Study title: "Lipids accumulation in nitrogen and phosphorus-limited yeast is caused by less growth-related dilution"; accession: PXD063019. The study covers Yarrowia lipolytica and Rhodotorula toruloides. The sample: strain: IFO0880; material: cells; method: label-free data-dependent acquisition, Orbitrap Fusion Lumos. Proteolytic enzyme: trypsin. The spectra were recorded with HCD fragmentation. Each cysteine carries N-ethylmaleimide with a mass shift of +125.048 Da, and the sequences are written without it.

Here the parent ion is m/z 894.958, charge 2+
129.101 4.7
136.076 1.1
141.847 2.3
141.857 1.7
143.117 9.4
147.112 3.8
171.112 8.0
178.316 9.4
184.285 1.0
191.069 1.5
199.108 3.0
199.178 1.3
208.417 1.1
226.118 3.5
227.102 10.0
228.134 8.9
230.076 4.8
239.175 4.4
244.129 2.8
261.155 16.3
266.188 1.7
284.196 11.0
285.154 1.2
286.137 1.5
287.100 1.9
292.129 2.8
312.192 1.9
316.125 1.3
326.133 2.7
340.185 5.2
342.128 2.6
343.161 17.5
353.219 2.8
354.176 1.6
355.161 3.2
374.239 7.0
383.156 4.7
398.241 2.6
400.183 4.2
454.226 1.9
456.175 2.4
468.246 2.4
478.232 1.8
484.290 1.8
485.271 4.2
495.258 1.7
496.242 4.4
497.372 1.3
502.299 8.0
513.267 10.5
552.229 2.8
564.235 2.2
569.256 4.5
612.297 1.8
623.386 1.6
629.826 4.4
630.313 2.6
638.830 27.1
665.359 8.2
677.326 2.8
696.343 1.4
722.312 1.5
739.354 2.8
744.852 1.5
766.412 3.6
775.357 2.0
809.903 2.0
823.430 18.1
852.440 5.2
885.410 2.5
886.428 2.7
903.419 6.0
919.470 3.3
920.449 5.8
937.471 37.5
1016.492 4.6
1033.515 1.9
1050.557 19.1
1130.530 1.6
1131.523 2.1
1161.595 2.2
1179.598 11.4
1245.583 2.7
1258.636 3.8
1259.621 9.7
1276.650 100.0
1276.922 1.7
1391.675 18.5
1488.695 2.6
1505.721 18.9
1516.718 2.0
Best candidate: GLINDPEINGTYQINK
Reliability: 99%
Modifications: none
Molecular formula: C78H125N21O27
Calculated mass: 1787.9054 Da
Matched intensity: 82%
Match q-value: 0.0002
Neutral mass: 1787.901 Da
Order not shown by the fragments: G1-L2
Fragment matches: y11 at 1276.65 | y8 at 937.47 | y11++ at 638.83 | y9 at 1050.56 | y13 at 1505.72 | y12 at 1391.68 | y7 at 823.43 | IND internal at 343.16 | y2 at 261.16 | y10 at 1179.60 | b3 at 284.20 | b5 at 513.27 | PE internal at 227.10 | y11-NH3 at 1259.62 | a2 at 143.12 | IN internal at 228.13 | y5 at 665.36 | b2 at 171.11 | y4 at 502.30 | y3 at 374.24 | y8-NH3 at 920.45 | PEI internal at 340.19 | b8 at 852.44 | ND internal at 230.08 | y1-H2O at 129.10 | y11-H2O++ at 629.83 | b5-NH3 at 496.24 | y4-NH3 at 485.27 | y1 at 147.11 | y11-H2O at 1258.64 | y6 at 766.41 | y8-H2O at 919.47 | PE-CO internal at 199.11 | y2-NH3 at 244.13 | YQ internal at 292.13 | b7 at 739.35 | y11-NH3++ at 630.31 | DPE internal at 342.13 | b4 at 398.24 | y13-NH3 at 1488.70 | NDPE internal at 456.18 | y10-H2O at 1161.60 | y14++ at 809.90 | PEIN internal at 454.23 | y4-H2O at 484.29 | PEINGT internal at 612.30 | b3-H2O at 266.19 | b5-H2O at 495.26 | y13-NH3++ at 744.85 | y12++ at 696.34 | ING internal at 285.15 | imm. Y at 136.08